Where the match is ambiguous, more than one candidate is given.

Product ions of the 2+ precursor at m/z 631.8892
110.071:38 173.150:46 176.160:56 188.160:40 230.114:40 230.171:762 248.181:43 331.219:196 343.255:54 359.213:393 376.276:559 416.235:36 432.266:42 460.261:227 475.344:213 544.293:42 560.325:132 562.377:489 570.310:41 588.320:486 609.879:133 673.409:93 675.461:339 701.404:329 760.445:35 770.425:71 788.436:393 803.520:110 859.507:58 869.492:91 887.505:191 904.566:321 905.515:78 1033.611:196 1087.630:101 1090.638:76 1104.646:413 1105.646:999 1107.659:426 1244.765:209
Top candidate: (+229.16)-ETQLSVK(+229.16)
Confidence: 99%
Calculated mass: 1261.7647 Da | Precursor error: -0.7 ppm | Explained intensity: 65% | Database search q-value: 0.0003 | Order taken from the database: none
Peak annotations: internal TQ = 230.11, tag ion = 230.17, a1 = 331.22, b1 = 359.21, y1 = 376.28, a2 = 432.27, b2 = 460.26, y2 = 475.34, a3 = 560.33, y3 = 562.38, b3-H2O = 570.31, b3 = 588.32, a4 = 673.41, y4 = 675.46, b4 = 701.40, a5 = 760.45, b5-H2O = 770.43, b5 = 788.44, y5 = 803.52, a6 = 859.51, b6-H2O = 869.49, b6 = 887.51, y6 = 904.57

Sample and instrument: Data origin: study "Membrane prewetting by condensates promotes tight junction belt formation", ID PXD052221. The biological material was derived from Canis lupus familiaris. Recorded for this sample: strain: MDCK-II. Cleaved with trypsin. Tandem mass spectra were obtained on Orbitrap Fusion Lumos.